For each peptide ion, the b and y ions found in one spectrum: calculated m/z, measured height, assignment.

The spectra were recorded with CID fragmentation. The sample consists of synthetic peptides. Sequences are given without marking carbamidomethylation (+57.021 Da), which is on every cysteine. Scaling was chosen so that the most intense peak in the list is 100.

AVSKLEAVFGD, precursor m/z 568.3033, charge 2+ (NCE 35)
[
171.113 2 "b2"
191.066 7 "y2"
338.135 62 "y3"
386.240 2 "b4"
399.740 2 "b8(2+)"
437.203 11 "y4"
473.274 9 "b9(2+)"
483.251 3 "y9(2+)"
499.324 6 "b5"
501.785 31 "b10(2+)"
508.240 26 "y5"
532.785 3 "y10(2+)"
628.366 35 "b6"
637.283 5 "y6"
699.404 15 "b7"
750.367 2 "y7"
798.472 100 "b8"
878.462 2 "y8"
945.540 26 "b9"
965.494 20 "y9"
1002.562 2 "b10"
]

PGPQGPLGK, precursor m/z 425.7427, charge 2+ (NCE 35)
[
147.113 5 "y1"
155.081 10 "b2"
204.134 16 "y2"
252.134 1 "b3"
317.218 3 "y3"
348.706 100 "y7(2+)"
377.216 10 "y8(2+)"
380.193 22 "b4"
414.271 12 "y4"
437.214 4 "b5"
471.293 41 "y5"
534.267 2 "b6"
599.351 6 "y6"
647.351 16 "b7"
696.404 35 "y7"
704.373 8 "b8"
753.425 34 "y8"
]

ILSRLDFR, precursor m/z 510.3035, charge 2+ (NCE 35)
[
175.119 2 "y1"
322.187 90 "y2"
698.420 100 "b6"
845.488 1 "b7"
]

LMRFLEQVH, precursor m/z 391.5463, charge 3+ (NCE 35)
[
156.077 7 "y1"
245.132 5 "b2"
255.145 4 "y2"
256.627 2 "y4(2+)"
274.654 2 "b4(2+)"
313.169 2 "y5(2+)"
331.196 12 "b5(2+)"
383.204 9 "y3"
401.233 3 "b3"
459.747 4 "b7(2+)"
464.754 64 "y7(2+)"
509.281 2 "b8(2+)"
512.246 28 "y4"
530.274 100 "y8(2+)"
548.301 7 "b4"
625.330 2 "y5"
661.385 5 "b5"
]

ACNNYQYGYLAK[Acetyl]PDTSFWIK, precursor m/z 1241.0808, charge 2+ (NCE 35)
[
446.276 1 "y3"
593.345 1 "y4"
623.224 2 "b5"
680.377 2 "y5"
751.283 1 "b6"
781.424 6 "y6"
896.451 1 "y7"
914.346 2 "b7"
971.368 1 "b8"
993.504 100 "y8"
1134.431 5 "b9"
1163.609 26 "y9"
1247.515 1 "b10"
1318.552 8 "b11"
1347.731 15 "y11"
1488.658 33 "b12"
1510.794 3 "y12"
1567.816 12 "y13"
1730.879 7 "y14"
1858.937 2 "y15"
]

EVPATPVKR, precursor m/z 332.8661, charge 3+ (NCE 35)
[
229.118 2 "b2"
250.171 3 "y4(2+)"
300.695 3 "y5(2+)"
326.171 2 "b3"
336.214 7 "y6(2+)"
384.740 100 "y7(2+)"
]

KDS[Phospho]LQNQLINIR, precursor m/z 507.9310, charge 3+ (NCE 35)
[
175.119 3 "y1"
201.627 1 "y3(2+)"
244.129 5 "b2"
258.169 5 "y4(2+)"
288.203 4 "y2"
314.711 7 "y5(2+)"
326.639 3 "b5(2+)"
378.740 4 "y6(2+)"
383.660 6 "b6(2+)"
402.246 38 "y3"
411.128 2 "b3"
435.761 9 "y7(2+)"
447.689 41 "b7(2+)"
499.791 23 "y8(2+)"
515.330 100 "y4"
524.212 1 "b4"
560.774 7 "b9(2+)"
628.414 38 "y5"
652.270 14 "b5"
674.337 3 "b11(2+)"
756.473 3 "y6"
766.313 4 "b6"
894.372 18 "b7"
1007.456 4 "b8"
]

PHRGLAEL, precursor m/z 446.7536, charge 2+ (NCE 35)
[
132.102 1 "y1"
235.119 8 "b2"
261.145 1 "y2"
281.166 2 "b5(2+)"
316.685 10 "b6(2+)"
332.182 4 "y3"
381.206 100 "b7(2+)"
391.220 3 "b3"
398.227 22 "y7(2+)"
561.326 10 "b5"
632.363 14 "b6"
658.388 12 "y6"
761.405 9 "b7"
795.447 5 "y7"
]

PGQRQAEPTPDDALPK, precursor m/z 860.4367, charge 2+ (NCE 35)
[
244.166 8 "y2"
283.140 1 "b3"
357.250 5 "y3"
428.287 28 "y4"
439.241 6 "b4"
483.244 2 "b9(2+)"
531.770 1 "b10(2+)"
543.314 28 "y5"
567.300 3 "b5"
577.290 3 "y11(2+)"
589.283 3 "b11(2+)"
638.337 17 "b6"
641.320 2 "y12(2+)"
646.797 11 "b12(2+)"
658.341 2 "y6"
682.315 44 "b13(2+)"
719.370 6 "y13(2+)"
738.857 51 "b14(2+)"
755.393 20 "y7"
767.379 75 "b7"
783.400 3 "y14(2+)"
787.384 9 "b15(2+)"
811.910 3 "y15(2+)"
864.432 2 "b8"
953.494 42 "y9"
965.480 25 "b9"
1062.533 2 "b10"
1082.536 3 "y10"
1153.573 71 "y11"
1177.560 41 "b11"
1281.632 1 "y12"
1292.587 59 "b12"
1363.624 10 "b13"
1476.708 100 "b14"
]